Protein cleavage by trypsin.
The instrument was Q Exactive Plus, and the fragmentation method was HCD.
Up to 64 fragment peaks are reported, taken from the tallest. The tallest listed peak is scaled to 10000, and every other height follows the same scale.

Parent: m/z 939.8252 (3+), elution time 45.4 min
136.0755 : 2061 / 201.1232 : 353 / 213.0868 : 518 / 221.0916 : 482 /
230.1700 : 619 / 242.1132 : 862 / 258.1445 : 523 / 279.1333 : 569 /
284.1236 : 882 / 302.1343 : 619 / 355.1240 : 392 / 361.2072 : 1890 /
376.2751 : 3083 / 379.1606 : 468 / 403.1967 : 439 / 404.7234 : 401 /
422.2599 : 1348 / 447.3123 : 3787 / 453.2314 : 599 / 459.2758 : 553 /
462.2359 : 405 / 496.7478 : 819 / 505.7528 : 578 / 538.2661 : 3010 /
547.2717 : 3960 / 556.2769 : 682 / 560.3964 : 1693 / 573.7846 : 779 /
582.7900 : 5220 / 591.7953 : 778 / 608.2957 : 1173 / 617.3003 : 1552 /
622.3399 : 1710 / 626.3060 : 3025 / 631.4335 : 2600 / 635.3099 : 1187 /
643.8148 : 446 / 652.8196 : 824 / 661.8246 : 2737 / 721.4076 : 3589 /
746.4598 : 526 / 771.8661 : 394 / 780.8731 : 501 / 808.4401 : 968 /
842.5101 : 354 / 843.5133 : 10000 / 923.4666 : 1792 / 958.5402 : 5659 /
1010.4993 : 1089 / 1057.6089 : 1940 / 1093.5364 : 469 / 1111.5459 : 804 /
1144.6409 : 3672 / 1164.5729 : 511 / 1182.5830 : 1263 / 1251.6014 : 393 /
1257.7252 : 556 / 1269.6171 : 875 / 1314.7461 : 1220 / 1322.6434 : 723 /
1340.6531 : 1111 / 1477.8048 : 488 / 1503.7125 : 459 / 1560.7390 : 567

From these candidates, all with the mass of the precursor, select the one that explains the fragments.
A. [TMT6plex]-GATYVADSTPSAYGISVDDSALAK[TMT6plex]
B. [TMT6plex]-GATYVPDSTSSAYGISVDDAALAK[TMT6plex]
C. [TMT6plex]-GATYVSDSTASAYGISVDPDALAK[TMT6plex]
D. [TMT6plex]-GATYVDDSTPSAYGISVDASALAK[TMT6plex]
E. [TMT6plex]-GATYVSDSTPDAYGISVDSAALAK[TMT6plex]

Option C. Compare the matched b and y ions: 7 for A, 7 for B, 25 for C, 7 for D and 11 for E.

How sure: near certain
Annotated peaks:
y6: 843.5133
y7: 958.5402
y2: 447.3123
y9: 1144.6409
b5: 721.4076
y1: 376.2751
y4: 631.4335
imm Y: 136.0755
y8: 1057.6089
b7: 923.4666
b4: 622.3399
y3: 560.3964
y6 2+: 422.2599
b10: 1182.5830
y11: 1314.7461
b12: 1340.6531
b8: 1010.4993
b6: 808.4401
internal PDA: 284.1236
b11: 1269.6171
b9: 1111.5459
b12-H2O: 1322.6434
cleaved tag: 230.1700
internal VSD: 302.1343
b14: 1560.7390
y10: 1257.7252
b3: 459.2758
y5: 746.4598
internal GIS: 258.1445
internal DP: 213.0868
b10-H2O: 1164.5729
y12: 1477.8048
internal YG: 221.0916
b9-H2O: 1093.5364
internal SAYG: 379.1606
b13: 1503.7125
b11-H2O: 1251.6014
internal IS: 201.1232